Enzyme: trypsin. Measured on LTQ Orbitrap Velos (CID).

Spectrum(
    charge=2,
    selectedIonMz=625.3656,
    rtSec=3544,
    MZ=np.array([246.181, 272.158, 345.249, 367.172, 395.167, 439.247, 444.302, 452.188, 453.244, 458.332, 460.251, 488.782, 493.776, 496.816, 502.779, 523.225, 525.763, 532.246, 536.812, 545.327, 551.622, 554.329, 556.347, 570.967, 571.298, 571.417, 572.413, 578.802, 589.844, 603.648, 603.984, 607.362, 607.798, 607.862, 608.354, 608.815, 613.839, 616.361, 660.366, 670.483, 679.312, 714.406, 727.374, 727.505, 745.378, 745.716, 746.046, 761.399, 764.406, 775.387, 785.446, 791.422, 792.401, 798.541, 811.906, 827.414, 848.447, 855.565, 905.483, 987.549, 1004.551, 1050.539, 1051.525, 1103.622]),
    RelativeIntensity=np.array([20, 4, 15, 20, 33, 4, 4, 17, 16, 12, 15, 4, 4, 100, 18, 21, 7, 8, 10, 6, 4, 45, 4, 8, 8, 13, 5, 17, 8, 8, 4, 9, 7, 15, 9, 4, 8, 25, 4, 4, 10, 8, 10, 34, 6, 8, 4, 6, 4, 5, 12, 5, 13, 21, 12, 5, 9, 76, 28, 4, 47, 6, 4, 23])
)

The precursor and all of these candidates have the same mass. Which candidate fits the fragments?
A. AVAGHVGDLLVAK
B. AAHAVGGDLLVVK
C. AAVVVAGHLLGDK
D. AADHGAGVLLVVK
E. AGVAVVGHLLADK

Answer D: AADHGAGVLLVVK.

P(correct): 99%
Explained peaks:
246.18 → y_2
345.25 → y_3
367.17 → a_4
395.17 → b_4
452.19 → b_5
453.24 → b_10²⁺
458.33 → y_4
493.78 → b_11-H2O²⁺
496.82 → y_10²⁺
502.78 → b_11²⁺
523.23 → b_6
545.33 → y_11-H2O²⁺
554.33 → y_11²⁺
571.42 → y_5
589.84 → y_12²⁺
616.36 → p-H2O²⁺
670.48 → y_6
679.31 → b_8
727.51 → y_7
764.41 → a_9
792.40 → b_9
798.54 → y_8
855.57 → y_9
905.48 → b_10
1004.55 → b_11
1103.62 → b_12